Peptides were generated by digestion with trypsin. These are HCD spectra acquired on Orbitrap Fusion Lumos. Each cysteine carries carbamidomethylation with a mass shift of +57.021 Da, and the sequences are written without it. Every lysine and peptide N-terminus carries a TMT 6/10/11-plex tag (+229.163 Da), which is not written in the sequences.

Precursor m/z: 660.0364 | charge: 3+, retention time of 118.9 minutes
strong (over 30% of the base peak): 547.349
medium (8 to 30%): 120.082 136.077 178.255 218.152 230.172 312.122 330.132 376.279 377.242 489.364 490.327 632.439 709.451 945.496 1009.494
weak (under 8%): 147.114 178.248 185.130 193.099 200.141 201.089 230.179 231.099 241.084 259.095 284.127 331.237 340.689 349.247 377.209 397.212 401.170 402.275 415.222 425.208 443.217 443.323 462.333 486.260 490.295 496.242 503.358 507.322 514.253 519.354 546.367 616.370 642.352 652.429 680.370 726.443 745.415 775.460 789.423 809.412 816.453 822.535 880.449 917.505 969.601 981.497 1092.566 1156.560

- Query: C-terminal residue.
  It is lysine (K).

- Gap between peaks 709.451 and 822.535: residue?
  The two peaks differ by 113.084; this matches leucine or isoleucine (L/I), residue mass 113.084.

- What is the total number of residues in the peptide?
  Residues: 12.

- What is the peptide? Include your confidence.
  M(ox)IW(kyn)EAEFLGYLK 90%

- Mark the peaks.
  {"376.279": "y1 +K", "489.364": "y2 +L", "652.429": "y3 +Y", "709.451": "y4 +G", "822.535": "y5 +L", "969.601": "y6 +F", "377.209": "b1 +M(ox)", "490.295": "b2 +I", "680.370": "b3 +W(kyn)", "809.412": "b4 +E", "880.449": "b5 +A", "1009.494": "b6 +E", "1156.560": "b7 +F", "616.370": "b3-CH4SO", "745.415": "b4-CH4SO", "816.453": "b5-CH4SO", "945.496": "b6-CH4SO", "1092.566": "b7-CH4SO", "981.497": "a6", "312.122": "int. EAE-H2O", "330.132": "int. EAE", "120.082": "imm. F", "136.077": "imm. Y", "230.172": "intact tag"}

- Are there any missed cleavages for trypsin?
  None.